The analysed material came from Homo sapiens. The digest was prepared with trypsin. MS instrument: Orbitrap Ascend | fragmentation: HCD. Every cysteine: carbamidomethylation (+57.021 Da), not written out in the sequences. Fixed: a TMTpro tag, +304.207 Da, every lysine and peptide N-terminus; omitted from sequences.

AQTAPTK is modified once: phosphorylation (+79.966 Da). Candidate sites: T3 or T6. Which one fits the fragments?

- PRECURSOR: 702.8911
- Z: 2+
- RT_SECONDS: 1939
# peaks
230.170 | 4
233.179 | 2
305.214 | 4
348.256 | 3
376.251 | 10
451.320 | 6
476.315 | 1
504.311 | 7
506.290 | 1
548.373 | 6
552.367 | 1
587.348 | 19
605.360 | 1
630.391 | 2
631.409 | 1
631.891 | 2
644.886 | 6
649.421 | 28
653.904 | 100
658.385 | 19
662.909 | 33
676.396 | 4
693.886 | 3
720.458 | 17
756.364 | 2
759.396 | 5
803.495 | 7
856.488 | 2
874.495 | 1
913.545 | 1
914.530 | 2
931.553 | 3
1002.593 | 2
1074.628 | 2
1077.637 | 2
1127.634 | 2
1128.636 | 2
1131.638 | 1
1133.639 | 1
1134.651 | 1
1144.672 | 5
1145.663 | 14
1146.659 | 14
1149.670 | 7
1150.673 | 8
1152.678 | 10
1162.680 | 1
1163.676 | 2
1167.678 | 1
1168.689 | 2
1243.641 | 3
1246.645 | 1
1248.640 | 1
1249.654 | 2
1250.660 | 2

The site of modification is T3; the peptide is AQT[+79.9663]APTK. Putting the modification on T3 matches y3 at 649.421, y4 at 720.458 and b4 at 756.364; putting it on T6 does not.

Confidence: near certain, 99%
Peak labels: [(451.320, "y1"), (552.367, "y2"), (649.421, "y3"), (720.458, "y4"), (376.251, "b1"), (504.311, "b2"), (756.364, "b4"), (631.409, "y3-H2O"), (803.495, "y5-H3PO4"), (931.553, "y6-H3PO4"), (587.348, "b3-H3PO4"), (658.385, "b4-H3PO4"), (856.488, "b6-H3PO4"), (348.256, "a1"), (476.315, "a2"), (653.904, "p-H3PO4++"), (693.886, "p-H2O++"), (305.214, "intact tag")]